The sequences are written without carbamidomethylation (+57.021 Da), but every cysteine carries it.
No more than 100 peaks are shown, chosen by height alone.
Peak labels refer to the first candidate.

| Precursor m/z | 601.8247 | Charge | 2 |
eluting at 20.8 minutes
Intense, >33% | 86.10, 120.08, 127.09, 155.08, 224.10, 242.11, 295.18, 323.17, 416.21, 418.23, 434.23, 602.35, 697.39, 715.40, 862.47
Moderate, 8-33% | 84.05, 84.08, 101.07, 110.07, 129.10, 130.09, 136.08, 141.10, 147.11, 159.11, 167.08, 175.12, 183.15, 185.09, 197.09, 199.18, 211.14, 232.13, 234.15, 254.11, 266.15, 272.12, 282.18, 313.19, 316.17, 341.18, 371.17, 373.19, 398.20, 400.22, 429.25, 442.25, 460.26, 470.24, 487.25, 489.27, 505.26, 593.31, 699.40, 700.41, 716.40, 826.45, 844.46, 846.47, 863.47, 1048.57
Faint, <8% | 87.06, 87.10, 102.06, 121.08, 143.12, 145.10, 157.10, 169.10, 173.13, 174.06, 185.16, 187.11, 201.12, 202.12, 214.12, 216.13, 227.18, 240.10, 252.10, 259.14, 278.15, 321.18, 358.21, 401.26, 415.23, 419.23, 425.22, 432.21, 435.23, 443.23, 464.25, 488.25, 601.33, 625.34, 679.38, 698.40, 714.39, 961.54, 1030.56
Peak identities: K-NH3 immonium (84.08) | L/I immonium (86.10) | L/I immonium M+1 (87.10) | F immonium (120.08) | F immonium M+1 (121.08) | a2 (127.09) | y1-H2O (129.10) | y1-NH3 (130.09) | y1 (147.11) | b2 (155.08) | int(PS-CO) (157.10) | int(SV-CO) (159.11) | int(PS-H2O) (167.08) | int(SV-H2O) (169.10) | int(PL-CO) (183.15) | int(PS) (185.09) | int(SV) (187.11) | int(PL) (211.14) | a3 (214.12) | y2-H2O (216.13) | b3-H2O (224.10) | y2 (234.15) | b3 (242.11) | int(AP(+15.99)S-H2O) (254.11) | int(AP(+15.99)S) (272.12) | int(PLA) (282.18) | a4 (313.19) | y3 (321.18) | b4-H2O (323.17) | b4 (341.18) | int(FPL) (358.21) | y4-H2O (416.21) | int(FPLA) (429.25) | y4 (434.23) | y4 M+1 (435.23) | b5-H2O (470.24) | y5-H2O (487.25) | y5-H2O M+1 (488.25) | y5 (505.26) | precursor-NH3^2 (593.31) | y7-H2O (697.39) | y7-H2O M+1 (698.40) | y7 (715.40) | y7 M+1 (716.40) | y8-H2O (844.46) | y8 (862.47) | y8 M+1 (863.47) | y9 (961.54) | y10-H2O (1030.56) | y10 (1048.57)
Match: GPSVFPLAP(+15.99)SSK
Est. probability: 0.45
Other possibilities: GPSVFP(+15.99)LAPSSK (0.25)
The peaks do not settle the modification site.
Observed mass: 1201.635 Da

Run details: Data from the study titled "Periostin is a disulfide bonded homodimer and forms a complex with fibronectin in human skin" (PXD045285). The material is from Homo sapiens. Experimental condition: material: skin; fraction: lower gel band. Peptides were produced with trypsin as the protease. Mass spectrometer Orbitrap Eclipse, fragmentation HCD.